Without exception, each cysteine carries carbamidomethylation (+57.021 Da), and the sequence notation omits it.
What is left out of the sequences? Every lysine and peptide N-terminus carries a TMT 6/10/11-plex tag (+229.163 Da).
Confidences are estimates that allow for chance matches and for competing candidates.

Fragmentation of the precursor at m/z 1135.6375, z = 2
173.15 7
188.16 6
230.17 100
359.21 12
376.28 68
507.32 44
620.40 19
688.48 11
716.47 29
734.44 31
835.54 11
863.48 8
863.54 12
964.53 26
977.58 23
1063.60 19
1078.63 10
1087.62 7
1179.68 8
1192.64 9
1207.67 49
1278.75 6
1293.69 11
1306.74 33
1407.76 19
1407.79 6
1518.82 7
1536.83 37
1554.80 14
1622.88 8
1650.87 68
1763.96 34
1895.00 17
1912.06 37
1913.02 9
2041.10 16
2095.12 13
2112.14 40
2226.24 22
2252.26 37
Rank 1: EKFNTEVTENLMK 0.99
Modified residues: only the fixed ones
Molecular formula: C92[13C]12H171N20[15N]3O30S
Mass error: +0.3 ppm
Share of listed intensity explained: 81%
Backbone bonds with an ion: 12 of 12
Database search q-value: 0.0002
From protein: Large ribosomal subunit protein uL5 (rplE, Q99S33)
Measured neutral mass: 2269.260 Da
Residues the ladder does not order: none
Assignments:
- 230.17: cleaved tag
- 359.21: b1+
- 376.28: y1+
- 507.32: y2+
- 620.40: y3+
- 688.48: a2+
- 716.47: b2+
- 734.44: y4+
- 835.54: a3+
- 863.48: y5+
- 863.54: b3+
- 964.53: y6+
- 977.58: b4+
- 1063.60: y7+
- 1078.63: b5+
- 1179.68: a6+
- 1192.64: y8+
- 1207.67: b6+
- 1278.75: a7+
- 1293.69: y9+
- 1306.74: b7+
- 1407.79: b8+
- 1518.82: b9-H2O+
- 1536.83: b9+
- 1554.80: y11+
- 1622.88: a10+
- 1650.87: b10+
- 1763.96: b11+
- 1895.00: b12+
- 1912.06: y12+

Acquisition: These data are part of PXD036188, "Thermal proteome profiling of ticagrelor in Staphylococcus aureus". Species: Staphylococcus aureus. Sample details: tmt mix: ticagrelor doses and temperatures (2D thermal proteome profiling). enzyme=trypsin. The mass spectrometer was Q Exactive.